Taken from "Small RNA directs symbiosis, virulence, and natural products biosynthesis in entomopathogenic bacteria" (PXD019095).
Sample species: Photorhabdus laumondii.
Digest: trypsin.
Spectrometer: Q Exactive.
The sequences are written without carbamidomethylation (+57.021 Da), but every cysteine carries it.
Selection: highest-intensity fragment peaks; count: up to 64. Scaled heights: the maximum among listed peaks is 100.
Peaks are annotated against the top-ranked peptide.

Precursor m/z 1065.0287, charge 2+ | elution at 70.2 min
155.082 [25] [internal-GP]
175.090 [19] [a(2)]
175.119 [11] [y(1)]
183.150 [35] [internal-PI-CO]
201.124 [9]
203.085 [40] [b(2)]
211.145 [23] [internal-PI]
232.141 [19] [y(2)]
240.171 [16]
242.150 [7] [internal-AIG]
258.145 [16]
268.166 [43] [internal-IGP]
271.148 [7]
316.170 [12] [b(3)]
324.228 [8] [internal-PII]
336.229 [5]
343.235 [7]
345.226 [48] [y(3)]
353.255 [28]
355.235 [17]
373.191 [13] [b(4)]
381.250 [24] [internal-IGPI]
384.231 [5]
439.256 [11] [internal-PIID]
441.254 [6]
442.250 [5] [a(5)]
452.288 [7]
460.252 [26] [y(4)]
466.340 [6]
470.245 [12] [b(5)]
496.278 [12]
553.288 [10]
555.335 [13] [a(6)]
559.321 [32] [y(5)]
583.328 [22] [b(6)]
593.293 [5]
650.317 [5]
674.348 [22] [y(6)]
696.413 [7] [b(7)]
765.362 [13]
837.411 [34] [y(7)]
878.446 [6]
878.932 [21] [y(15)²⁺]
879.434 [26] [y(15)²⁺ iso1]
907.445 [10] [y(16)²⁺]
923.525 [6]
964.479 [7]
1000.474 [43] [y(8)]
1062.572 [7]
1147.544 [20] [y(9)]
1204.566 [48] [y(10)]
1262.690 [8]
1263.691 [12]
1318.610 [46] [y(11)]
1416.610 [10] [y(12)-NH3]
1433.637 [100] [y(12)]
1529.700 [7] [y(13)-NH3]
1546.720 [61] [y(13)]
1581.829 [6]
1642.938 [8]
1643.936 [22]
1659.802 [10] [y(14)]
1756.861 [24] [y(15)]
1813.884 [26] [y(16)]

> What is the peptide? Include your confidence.
MAIGPIIDNGFYYDVDLGR
P(correct): 99%
Competing matches: none

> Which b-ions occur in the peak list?
b2, b3, b4, b5, b6 and b7.

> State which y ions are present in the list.
y1, y2, y3, y4, y5, y6, y7, y8, y9, y10, y11, y12, y13, y14, y15 and y16.